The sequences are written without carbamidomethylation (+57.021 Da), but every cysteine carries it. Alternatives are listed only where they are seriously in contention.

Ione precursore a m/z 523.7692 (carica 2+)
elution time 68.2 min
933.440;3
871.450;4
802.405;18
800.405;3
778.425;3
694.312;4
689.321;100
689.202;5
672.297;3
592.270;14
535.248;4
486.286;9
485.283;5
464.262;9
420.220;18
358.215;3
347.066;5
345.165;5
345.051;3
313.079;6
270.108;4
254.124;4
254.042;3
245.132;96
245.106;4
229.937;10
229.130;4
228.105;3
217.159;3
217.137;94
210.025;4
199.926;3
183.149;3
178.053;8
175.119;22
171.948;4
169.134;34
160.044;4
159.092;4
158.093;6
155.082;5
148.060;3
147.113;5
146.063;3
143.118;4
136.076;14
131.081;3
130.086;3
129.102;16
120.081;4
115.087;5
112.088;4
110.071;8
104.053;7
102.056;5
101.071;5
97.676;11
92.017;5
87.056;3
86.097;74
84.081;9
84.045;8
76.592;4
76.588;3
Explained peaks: 175.119 y1, 420.220 y4, 535.248 y5, 592.270 y6, 689.321 y7, 345.165 y7(2+), 802.405 y8, 933.440 y9, 245.132 b2, 358.215 b3, 158.093 y1-17, 672.297 y7-17, 217.137 a2, 155.082 internal PG, 270.108 internal PGD, 86.097 imm. L/I, 104.053 imm. M, 112.088 imm. R-17
Putative IDs:
1. IMLPGDSTGR [confident, 99%]
Intensity explained: 64%
Bonds covered: 7 of 9
Organism: Leishmania tarentolae
Observed mass: 1045.524 Da
Residues the ladder does not order: S7-G9

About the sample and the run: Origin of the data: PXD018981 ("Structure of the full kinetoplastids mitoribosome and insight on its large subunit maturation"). The study's record names Leishmania tarentolae and Trypanosoma cruzi cruzi. The digest was prepared with trypsin. Mass spectrometer Q Exactive, fragmentation HCD.